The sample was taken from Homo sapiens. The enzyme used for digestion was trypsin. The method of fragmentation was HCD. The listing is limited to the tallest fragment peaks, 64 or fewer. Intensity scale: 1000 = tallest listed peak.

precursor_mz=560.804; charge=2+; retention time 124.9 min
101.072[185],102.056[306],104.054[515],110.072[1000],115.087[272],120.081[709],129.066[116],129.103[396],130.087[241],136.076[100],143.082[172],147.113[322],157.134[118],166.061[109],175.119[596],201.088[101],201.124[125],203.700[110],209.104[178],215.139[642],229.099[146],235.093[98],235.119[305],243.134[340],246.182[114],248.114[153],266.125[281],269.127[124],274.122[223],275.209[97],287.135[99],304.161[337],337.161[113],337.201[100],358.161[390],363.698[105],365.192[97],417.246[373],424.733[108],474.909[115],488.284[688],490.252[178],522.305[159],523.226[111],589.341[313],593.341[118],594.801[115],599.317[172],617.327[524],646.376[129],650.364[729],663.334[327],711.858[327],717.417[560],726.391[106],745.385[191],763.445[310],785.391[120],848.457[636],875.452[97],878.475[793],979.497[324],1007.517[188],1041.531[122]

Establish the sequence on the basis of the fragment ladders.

The precursor's neutral mass is 1119.593 Da, given m/z 560.804 and charge 2+.

y series, C-terminal residue first, counted from water plus a proton (19.018):
y1 175.119: +156.101 = R
y? 522.305: +347.186 = an unassigned stretch
y? 593.341: +71.036 = A
y? 650.364: +57.023 = G
y? 763.445: +113.081 = L/I
y? 878.475: +115.030 = D
y? 1007.517: +129.042 = E
From the final y ion to the full peptide (MH+): 113.08 = L/I

From the N-terminus, the b series, with one proton (1.007) as its origin:
b2 243.134: +242.127 = a gap that fits E + L/I, or K + N (order open)
b3 358.161: +115.027 = D

These steps get as far as LEDLGA(347.186 Da)R, leaving the gaps open. L is written for L/I.

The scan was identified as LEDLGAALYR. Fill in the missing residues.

347.186 Da is ALY, whose residues add up to 347.185.
Total: 1119.592 Da calculated, 1119.593 Da from the precursor.

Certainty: very high, 99%
Interpreted peaks: Imm-E (102.056); Imm-Y (136.076); y1 (175.119); a2 (215.139); b2 (243.134); b3 (358.161); y4 (522.305); y5 (593.341); y6 (650.364); y7 (763.445); y8 (878.475); y9 (1007.517)